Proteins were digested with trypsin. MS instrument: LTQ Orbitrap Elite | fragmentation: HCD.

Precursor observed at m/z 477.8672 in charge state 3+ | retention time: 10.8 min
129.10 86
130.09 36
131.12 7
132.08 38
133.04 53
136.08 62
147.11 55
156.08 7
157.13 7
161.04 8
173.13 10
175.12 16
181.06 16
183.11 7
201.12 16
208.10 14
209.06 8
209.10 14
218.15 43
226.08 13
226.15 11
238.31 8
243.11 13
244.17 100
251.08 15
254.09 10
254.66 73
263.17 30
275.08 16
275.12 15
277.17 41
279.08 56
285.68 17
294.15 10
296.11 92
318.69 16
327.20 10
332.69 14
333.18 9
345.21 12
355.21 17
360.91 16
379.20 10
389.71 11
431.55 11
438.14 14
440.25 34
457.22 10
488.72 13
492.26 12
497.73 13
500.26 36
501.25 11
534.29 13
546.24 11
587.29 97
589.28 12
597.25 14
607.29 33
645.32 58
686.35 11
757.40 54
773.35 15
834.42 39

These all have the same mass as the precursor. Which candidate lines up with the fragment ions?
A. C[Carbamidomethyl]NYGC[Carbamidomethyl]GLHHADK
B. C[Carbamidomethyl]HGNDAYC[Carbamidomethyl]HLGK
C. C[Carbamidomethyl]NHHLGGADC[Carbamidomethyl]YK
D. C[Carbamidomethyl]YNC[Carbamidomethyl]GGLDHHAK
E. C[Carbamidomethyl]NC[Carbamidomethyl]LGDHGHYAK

Result: D, C[Carbamidomethyl]YNC[Carbamidomethyl]GGLDHHAK. Matched b and y ions stand at 6 for A, 1 for B, 2 for C, 8 for D and 3 for E.

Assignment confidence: near certain
Peak labels:
* 296.11 = a2
* 129.10 = y1-H2O
* 136.08 = imm Y
* 147.11 = y1
* 133.04 = a1
* 218.15 = y2
* 834.42 = y8
* 130.09 = y1-NH3
* 607.29 = y5
* 355.21 = y3
* 201.12 = y2-NH3
* 275.08 = int C[Carbamidomethyl]GG
* 438.14 = b3
* 488.72 = y9-H2O++
* 497.73 = y9++
* 492.26 = y4
* 589.28 = y5-H2O
* 546.24 = y10-NH3++